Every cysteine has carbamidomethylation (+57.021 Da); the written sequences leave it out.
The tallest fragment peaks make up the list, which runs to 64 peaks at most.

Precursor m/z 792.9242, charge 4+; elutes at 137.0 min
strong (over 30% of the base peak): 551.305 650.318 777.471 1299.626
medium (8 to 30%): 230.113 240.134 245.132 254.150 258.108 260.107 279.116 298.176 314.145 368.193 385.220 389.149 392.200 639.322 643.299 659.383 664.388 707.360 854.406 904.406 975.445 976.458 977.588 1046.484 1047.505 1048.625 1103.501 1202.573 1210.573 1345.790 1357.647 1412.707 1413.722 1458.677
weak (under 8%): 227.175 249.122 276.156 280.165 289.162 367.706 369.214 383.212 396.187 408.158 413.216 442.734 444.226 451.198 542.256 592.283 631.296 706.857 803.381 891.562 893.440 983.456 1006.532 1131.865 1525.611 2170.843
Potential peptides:
- EKPSLFNFTTQELSSNPSLASILIPAHAR, probability 90%
Theoretical neutral mass: 3167.6615 Da; Matched intensity: 35%; Observed mass: 3167.668 Da; Order not shown by the fragments: E1-N16, P17-L19, S21-I22, P25-A26, H27-R29
Annotated peaks: y3 383.212, y5 551.305, y5 2+ 276.156, y6 664.388, y7 777.471, y9 977.588, y10 1048.625, y13 1345.790, b2-H2O 240.134, b9-NH3 1047.505, int(PSL-H2O) 280.165, int(PSL) 298.176, int(PSLA) 369.214
Likely also present: LAMQEFMILPVGAANFHEAMR, charge 3, m/z 792.73; its peaks: b4 444.226, y5 643.299, y7 904.406, y8 975.445, y9 1046.484, y10 1103.501, y11 1202.573, y12 1299.626, y13 1412.707

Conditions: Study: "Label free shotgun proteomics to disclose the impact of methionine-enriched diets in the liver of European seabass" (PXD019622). Sample source (organism): Dicentrarchus labrax. The sample: material: liver; time: 85 days of feeding. The enzyme used for digestion was trypsin. MS used: Q Exactive.